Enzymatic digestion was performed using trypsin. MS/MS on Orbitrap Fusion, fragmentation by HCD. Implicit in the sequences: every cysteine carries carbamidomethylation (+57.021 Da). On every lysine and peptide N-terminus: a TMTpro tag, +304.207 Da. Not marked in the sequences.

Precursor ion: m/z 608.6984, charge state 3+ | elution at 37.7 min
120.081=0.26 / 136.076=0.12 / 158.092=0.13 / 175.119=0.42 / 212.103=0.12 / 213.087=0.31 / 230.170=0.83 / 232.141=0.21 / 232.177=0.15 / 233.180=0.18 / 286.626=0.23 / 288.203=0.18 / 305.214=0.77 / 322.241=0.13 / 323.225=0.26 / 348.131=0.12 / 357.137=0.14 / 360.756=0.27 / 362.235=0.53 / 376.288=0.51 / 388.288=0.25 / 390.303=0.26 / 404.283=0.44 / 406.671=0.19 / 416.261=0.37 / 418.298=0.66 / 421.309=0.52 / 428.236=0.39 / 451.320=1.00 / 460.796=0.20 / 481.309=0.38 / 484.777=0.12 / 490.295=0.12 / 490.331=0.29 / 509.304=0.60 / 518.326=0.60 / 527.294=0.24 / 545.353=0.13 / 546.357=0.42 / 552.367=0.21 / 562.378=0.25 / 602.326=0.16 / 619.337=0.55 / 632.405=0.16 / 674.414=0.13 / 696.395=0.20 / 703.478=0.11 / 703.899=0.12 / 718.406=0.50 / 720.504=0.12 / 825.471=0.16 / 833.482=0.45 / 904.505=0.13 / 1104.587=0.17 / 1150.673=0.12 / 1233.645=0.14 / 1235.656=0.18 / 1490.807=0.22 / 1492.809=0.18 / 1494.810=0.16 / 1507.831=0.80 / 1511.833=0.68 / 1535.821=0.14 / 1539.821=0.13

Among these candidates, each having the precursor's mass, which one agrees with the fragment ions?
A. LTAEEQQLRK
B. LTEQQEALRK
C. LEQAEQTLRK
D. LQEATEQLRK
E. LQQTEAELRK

The answer is E, LQQTEAELRK. The counts of b and y ions that match are 6 for A, 8 for B, 6 for C, 7 for D and 11 for E.

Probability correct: 0.99
Peak annotations: 305.214 = tag ion; 360.756 = y3 2+; 390.303 = a1; 418.298 = b1; 451.320 = y1; 460.796 = y5 2+; 546.357 = b2; 674.414 = b3; 703.478 = y3-NH3; 703.899 = y9 2+; 720.504 = y3; 904.505 = b5; 1104.587 = b7; 1150.673 = y7